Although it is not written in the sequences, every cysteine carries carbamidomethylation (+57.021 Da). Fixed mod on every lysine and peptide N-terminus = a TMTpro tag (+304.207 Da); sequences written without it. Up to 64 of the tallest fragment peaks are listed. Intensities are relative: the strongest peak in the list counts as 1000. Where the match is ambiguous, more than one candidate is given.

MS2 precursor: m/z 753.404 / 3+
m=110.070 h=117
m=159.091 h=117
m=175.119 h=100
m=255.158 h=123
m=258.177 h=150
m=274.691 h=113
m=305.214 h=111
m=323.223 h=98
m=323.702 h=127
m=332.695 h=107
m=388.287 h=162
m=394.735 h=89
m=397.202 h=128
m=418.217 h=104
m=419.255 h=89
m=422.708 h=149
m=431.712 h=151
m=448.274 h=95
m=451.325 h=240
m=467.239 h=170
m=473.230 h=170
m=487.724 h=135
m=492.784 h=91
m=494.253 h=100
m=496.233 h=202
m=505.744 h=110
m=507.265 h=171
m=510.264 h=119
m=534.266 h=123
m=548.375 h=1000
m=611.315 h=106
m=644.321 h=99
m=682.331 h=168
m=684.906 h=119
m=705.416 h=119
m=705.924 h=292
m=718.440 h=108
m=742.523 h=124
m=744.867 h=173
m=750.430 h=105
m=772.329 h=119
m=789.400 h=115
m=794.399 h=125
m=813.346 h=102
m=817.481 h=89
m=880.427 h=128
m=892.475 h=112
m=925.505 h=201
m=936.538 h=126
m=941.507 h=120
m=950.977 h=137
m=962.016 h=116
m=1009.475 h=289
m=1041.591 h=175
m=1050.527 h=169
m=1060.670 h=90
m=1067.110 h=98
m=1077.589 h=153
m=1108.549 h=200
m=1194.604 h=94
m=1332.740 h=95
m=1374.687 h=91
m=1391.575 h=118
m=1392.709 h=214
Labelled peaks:
| m/z | ion |
|---|---|
| 451.325 | y1 +K |
| 548.375 | y2 +P |
| 274.691 | y2 2+ |
| 750.430 | y4 +SD |
| 936.538 | y6 +SV |
| 419.255 | b1 +N |
| 880.427 | b6 |
| 1009.475 | b7 +E |
| 1108.549 | b8 +V |
| 1392.709 | b11-NH3 |
| 305.214 | cleaved tag |
Putative peptide: NETSGSEVLTSVSDPK
Chance of being right: 99%
Mods: only the fixed ones
Molecular formula: C83[13C]14H162N20[15N]4O36
Monoisotopic mass: 2257.1935 Da
Protein match: Gamma-aminobutyric acid receptor subunit beta-1 (GABRB1, P18505)
Precursor neutral mass: 2257.190 Da
Order taken from the database: E2-S6, L9-T10, S11-V12, S13-D14

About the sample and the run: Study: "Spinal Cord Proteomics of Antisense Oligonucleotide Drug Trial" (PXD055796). The sample was taken from Homo sapiens. Recorded for this sample: run type: fraction series; material: spinal cord tissue; extract: high-pH reversed-phase peptide fraction; fraction: 58. The proteins were cleaved with trypsin. Instrument and fragmentation method: Orbitrap Astral, HCD.